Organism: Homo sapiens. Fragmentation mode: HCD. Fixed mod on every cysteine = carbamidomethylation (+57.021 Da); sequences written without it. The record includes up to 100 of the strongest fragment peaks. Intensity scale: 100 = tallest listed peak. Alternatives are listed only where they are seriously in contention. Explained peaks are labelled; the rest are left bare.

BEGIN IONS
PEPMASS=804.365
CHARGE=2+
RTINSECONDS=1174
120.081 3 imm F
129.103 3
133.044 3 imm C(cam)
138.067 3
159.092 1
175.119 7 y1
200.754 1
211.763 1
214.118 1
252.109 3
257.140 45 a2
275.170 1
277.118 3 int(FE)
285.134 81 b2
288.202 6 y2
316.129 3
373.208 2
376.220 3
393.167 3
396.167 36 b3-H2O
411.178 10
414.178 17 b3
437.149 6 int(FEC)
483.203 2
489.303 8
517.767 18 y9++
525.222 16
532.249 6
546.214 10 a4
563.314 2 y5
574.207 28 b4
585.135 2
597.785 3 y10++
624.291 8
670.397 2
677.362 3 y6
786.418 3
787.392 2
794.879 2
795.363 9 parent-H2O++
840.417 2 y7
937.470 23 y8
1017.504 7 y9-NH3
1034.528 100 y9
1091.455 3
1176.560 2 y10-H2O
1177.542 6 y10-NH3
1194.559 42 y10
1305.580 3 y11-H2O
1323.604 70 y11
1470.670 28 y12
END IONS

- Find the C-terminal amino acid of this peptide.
  Arginine, R.

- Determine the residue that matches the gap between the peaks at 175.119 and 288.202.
  The match is leucine or isoleucine (L/I): gap 113.083, residue mass 113.084.

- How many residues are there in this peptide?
  Its length is 13 residues.

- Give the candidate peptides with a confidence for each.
  HFECPPYNSSTIR
Assignment confidence: very strong, 99%